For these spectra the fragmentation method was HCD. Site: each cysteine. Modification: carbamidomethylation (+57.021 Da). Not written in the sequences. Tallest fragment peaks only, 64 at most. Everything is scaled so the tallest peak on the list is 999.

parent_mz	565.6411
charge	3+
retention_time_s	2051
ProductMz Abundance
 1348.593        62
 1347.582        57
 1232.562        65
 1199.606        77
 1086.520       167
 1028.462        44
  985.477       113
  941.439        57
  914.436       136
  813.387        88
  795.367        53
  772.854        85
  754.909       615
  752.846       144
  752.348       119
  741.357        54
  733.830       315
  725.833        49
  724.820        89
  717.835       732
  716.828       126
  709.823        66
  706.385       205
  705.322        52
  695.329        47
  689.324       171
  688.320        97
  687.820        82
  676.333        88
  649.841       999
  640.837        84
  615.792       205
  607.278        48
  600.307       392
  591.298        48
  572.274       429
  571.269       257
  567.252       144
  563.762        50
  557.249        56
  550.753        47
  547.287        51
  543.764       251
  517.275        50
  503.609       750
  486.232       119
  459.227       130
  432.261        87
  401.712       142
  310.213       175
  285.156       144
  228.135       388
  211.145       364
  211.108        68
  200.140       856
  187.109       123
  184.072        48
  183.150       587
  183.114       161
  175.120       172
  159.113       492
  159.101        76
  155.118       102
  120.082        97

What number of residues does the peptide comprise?
Length: 15 residues.

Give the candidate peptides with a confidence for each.
SVPIVLTATHEDKER (very high)

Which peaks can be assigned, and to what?
159.113 a2
175.120 y1
187.109 b2
310.213 int(VPI)
432.261 y3
503.609 y13+++
543.764 y9++
547.287 y4
591.298 y10-H2O++
600.307 y10++
640.837 y11-H2O++
649.841 y11++
676.333 y5
706.385 y12++
754.909 y13++
813.387 y6
914.436 y7
985.477 y8
1086.520 y9
1199.606 y10